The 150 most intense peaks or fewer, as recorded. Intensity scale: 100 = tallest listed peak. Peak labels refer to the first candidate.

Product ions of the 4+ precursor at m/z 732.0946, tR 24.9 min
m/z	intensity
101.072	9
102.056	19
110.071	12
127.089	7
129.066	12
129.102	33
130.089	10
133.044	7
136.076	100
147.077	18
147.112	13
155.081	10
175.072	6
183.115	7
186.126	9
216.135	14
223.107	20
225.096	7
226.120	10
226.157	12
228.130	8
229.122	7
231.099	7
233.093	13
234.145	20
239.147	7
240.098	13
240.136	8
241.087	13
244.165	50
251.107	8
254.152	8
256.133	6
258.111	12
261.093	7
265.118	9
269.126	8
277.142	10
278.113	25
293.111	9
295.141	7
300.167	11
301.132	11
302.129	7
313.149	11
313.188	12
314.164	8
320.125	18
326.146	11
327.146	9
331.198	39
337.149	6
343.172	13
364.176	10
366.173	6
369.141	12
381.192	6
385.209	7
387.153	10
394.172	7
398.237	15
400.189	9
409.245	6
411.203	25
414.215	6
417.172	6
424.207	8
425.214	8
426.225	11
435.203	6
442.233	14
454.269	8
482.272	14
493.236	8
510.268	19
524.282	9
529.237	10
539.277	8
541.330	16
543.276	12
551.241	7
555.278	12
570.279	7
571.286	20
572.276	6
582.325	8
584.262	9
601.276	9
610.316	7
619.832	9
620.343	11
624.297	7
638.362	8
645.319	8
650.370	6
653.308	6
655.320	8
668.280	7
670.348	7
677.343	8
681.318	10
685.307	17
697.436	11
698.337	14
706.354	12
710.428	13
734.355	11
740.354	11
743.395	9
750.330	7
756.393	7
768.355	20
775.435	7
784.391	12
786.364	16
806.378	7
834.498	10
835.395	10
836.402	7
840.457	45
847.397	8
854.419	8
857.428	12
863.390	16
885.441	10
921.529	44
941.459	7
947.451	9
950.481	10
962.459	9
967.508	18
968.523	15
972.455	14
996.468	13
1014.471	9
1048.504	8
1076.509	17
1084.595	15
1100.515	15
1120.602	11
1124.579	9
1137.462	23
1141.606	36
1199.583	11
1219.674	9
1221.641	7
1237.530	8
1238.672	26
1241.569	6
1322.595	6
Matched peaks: y1+ at 147.112, y2+ at 244.165, y5+ at 541.330, y6+ at 697.436, y7+ at 834.498, y8+ at 921.529, y9+ at 1084.595, y10+ at 1141.606, y11+ at 1238.672, y11++ at 619.832, b2+ at 175.072, b5+ at 551.241, b21++ at 1241.569, y1-H2O+ at 129.102, y7-NH3++ at 409.245, y10-NH3+ at 1124.579, y11-NH3+ at 1221.641, b3-H2O+ at 320.125, a2+ at 147.077, int. NPG at 269.126, int. GER at 343.172, int. PGYSHR at 698.337, imm. E at 102.056, imm. H at 110.071, imm. C(cam) at 133.044, imm. Y at 136.076
Assignment: SSYNVGERVEYEC[Carbamidomethyl]NPGYSHRPSLPK
Assignment confidence: 90%
Could also be: none
Formula: C126H189N37O42S
Error: -0.6 ppm
Bonds covered: 12 of 24
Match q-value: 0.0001
Measured neutral mass: 2924.349 Da

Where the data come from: This one is from Oryctolagus cuniculus cuniculus. Sample conditions: strain: paternal line R; material: spermatozoa. Protease for the digest: trypsin. The measurements were made on TripleTOF 5600.